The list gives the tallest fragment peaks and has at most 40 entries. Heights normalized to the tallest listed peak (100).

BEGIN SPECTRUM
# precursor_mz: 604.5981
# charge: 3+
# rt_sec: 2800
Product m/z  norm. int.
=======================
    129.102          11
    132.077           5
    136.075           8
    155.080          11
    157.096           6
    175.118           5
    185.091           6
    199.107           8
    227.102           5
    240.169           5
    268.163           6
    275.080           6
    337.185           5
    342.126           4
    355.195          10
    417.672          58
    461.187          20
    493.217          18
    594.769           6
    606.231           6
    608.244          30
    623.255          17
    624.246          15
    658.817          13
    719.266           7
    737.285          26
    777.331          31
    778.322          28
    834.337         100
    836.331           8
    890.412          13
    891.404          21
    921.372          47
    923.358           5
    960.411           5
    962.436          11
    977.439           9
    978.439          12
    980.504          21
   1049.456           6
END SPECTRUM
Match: KN(deam)C(cam)GYPGISPEDC(cam)ASR - likely, 75%; or KNC(cam)GYPGISPEDC(cam)ASR via the M+1 peak - unlikely, 15%
A deamidated peptide is hard to tell from a heavier isotope of the unmodified one.
From protein: Trefoil factor 2 (Tff2, Q03404) | Residues: 89-104
Ions assigned (first sequence): y7+ 834.337 | y7++ 417.672 | y8+ 921.372 | y5+ 608.244 | b7+ 778.322 | y6+ 737.285 | b8+ 891.404 | b4+ 461.187 | y4+ 493.217 | b5+ 624.246 | b9+ 978.439 | int(PG) 155.080 | int(PGIS) 355.195 | immonium Y 136.075 | y6-H2O+ 719.266 | int(SP-CO) 157.096 | int(SP) 185.091 | b5-H2O+ 606.231 | int(PGI) 268.163 | y11++ 594.769 | y1+ 175.118 | b2-NH3+ 227.102 | b9-H2O+ 960.411

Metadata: The sample: strain: C57BL/6J; material: feces; treatment: 20% casein protein diet. Proteins were proteolysed with trypsin. The instrument was Q Exactive HF, and the fragmentation method was HCD.